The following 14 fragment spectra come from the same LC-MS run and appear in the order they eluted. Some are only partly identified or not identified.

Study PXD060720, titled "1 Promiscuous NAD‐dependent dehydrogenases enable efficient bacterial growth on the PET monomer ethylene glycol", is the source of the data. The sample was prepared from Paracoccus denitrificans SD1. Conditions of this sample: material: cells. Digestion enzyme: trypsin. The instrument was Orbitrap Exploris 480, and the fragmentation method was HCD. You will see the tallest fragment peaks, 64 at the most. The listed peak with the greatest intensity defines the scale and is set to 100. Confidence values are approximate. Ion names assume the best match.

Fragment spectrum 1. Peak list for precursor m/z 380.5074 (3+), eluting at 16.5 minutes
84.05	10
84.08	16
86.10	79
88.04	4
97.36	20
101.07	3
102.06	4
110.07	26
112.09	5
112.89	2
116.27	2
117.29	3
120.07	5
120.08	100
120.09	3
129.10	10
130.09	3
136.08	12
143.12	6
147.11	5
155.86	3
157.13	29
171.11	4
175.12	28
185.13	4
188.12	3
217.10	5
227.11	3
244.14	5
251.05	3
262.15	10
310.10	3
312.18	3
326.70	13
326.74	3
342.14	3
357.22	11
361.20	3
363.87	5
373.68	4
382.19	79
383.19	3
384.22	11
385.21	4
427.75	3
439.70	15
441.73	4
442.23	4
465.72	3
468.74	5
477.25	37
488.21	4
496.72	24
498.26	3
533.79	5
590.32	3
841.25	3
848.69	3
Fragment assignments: none
Leading candidate: not identified

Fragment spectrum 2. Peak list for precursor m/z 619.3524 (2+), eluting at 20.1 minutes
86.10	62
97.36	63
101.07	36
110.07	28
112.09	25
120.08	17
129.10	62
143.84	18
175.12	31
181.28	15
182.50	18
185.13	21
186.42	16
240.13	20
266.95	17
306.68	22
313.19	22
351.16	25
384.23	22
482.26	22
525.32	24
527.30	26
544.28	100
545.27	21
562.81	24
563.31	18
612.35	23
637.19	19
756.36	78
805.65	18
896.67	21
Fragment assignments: none
Leading candidate: no reliable match

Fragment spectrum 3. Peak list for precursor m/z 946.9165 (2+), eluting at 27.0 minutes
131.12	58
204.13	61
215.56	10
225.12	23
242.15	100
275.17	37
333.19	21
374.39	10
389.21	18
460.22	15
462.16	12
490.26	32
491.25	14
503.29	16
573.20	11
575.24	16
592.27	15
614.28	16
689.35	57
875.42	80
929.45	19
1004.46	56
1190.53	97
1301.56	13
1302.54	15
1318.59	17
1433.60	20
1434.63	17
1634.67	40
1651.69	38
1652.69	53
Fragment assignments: none
Leading candidate: unknown

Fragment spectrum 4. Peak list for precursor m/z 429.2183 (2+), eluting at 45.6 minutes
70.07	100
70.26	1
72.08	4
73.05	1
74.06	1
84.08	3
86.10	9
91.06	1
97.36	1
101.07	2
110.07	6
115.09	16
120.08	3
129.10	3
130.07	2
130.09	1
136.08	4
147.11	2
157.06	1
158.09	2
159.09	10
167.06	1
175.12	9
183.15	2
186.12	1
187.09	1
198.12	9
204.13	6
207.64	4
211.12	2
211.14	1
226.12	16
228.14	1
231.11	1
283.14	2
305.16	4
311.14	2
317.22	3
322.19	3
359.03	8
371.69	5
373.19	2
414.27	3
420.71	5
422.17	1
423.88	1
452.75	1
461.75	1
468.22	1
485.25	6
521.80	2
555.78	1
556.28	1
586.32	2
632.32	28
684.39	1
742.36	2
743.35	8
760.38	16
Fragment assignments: none
Leading candidate: none found

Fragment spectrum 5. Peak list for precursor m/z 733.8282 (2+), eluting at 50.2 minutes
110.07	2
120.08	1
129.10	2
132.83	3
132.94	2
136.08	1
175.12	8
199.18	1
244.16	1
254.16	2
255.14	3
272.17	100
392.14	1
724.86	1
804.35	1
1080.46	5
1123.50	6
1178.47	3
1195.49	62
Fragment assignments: none
Leading candidate: no confident match

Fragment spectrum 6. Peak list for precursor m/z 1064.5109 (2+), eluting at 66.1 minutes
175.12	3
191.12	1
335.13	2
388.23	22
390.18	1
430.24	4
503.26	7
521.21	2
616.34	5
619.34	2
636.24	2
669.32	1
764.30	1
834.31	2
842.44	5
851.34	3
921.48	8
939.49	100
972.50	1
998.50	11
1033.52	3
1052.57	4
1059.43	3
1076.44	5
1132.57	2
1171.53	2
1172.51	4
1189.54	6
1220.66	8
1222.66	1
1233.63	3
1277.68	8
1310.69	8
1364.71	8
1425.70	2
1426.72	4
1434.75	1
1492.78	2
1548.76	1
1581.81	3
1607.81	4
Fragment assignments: none
Leading candidate: no confident match

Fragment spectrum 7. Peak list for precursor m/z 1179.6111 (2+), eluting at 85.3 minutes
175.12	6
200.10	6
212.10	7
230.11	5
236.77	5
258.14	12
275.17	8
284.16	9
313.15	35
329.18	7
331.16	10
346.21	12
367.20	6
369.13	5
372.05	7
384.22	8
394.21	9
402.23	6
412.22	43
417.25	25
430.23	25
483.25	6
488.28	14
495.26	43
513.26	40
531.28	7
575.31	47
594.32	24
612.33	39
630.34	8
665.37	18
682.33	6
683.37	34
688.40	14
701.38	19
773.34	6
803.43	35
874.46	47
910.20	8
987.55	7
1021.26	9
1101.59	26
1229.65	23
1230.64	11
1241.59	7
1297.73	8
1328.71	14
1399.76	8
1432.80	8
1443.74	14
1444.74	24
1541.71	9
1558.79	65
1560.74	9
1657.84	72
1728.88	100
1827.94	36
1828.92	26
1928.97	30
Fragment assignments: none
Leading candidate: no confident match

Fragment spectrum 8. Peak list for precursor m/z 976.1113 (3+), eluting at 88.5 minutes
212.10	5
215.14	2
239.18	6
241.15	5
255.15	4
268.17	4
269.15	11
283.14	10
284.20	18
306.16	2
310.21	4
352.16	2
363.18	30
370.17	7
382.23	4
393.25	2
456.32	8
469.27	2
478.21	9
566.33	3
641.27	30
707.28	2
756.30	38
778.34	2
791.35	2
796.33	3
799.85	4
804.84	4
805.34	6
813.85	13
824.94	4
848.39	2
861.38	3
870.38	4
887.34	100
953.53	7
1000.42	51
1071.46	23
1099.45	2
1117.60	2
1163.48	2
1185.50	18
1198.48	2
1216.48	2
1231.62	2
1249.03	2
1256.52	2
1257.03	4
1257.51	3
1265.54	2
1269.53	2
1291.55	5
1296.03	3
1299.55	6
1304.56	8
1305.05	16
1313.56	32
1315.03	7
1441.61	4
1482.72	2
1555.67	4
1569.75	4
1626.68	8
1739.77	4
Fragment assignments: none
Leading candidate: not identified

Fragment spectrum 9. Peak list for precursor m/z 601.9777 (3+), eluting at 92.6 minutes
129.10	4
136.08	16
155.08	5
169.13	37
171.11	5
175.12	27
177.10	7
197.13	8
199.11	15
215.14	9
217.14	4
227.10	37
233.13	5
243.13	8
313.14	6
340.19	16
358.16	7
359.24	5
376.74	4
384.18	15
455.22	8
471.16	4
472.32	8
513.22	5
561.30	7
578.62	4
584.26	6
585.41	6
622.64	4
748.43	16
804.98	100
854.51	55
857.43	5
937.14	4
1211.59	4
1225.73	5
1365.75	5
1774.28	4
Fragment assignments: none
Leading candidate: unassigned

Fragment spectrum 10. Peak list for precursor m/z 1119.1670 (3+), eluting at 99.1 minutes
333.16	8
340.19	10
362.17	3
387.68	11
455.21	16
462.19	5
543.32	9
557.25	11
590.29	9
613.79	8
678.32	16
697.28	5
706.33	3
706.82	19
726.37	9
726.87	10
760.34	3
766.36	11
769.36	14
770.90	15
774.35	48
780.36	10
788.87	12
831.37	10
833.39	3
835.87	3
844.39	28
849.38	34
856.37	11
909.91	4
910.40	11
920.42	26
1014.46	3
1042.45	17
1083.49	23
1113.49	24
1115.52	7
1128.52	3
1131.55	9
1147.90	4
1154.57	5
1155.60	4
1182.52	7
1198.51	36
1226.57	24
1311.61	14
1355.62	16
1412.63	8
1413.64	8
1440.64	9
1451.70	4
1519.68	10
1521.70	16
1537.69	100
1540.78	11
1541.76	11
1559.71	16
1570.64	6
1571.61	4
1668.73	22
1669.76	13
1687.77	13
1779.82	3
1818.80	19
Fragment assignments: none
Leading candidate: none found

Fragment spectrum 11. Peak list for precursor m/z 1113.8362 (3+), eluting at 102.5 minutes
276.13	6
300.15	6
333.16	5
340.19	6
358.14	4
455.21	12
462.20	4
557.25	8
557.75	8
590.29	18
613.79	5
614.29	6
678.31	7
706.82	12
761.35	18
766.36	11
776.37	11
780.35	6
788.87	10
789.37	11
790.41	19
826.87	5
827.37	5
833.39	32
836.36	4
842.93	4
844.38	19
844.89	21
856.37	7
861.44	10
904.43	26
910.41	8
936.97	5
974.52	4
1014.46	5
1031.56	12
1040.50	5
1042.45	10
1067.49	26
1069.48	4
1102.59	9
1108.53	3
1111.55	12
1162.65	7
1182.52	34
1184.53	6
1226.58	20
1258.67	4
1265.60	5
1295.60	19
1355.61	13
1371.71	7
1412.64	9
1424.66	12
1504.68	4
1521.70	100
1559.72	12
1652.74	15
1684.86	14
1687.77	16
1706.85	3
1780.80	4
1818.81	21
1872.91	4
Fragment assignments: none
Leading candidate: unknown

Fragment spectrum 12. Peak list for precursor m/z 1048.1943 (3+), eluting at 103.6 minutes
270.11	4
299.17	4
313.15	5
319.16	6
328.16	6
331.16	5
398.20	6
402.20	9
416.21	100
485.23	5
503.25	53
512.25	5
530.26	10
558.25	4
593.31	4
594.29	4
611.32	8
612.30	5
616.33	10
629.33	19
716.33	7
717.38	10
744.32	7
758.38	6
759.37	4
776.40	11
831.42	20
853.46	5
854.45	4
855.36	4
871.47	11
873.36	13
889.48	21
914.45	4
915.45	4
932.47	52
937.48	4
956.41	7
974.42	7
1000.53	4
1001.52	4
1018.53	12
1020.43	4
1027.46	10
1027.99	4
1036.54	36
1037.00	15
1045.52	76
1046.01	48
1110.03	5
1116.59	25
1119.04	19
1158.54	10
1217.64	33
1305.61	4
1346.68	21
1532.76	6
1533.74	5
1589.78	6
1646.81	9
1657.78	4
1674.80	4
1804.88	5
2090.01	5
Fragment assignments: none
Leading candidate: none found

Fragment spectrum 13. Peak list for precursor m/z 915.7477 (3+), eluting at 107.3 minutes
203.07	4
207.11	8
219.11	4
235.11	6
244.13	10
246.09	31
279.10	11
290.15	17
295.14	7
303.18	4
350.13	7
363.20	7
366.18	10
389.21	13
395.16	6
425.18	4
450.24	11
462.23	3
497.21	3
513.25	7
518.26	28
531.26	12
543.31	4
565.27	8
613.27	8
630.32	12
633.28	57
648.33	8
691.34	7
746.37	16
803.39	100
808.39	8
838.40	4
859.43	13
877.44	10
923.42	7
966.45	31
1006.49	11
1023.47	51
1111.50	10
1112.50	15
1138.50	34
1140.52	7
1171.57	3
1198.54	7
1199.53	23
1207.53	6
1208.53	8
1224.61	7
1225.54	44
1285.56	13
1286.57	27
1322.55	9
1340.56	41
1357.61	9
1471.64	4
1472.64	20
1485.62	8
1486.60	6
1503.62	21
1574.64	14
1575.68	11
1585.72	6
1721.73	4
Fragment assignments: none
Leading candidate: not identified

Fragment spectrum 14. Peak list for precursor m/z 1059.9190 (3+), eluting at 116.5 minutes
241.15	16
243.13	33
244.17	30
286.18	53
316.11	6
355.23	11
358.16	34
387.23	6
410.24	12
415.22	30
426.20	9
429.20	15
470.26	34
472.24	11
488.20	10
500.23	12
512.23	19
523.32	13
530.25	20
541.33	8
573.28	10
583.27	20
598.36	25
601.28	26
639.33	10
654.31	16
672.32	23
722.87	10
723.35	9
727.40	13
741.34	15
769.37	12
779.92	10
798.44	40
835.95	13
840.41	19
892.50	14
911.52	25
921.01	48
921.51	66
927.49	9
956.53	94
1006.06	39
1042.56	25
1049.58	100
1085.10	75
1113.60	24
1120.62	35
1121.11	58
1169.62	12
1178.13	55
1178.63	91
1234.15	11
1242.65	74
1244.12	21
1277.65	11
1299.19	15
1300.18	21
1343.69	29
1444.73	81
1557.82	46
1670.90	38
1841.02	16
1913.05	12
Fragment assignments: none
Leading candidate: no confident match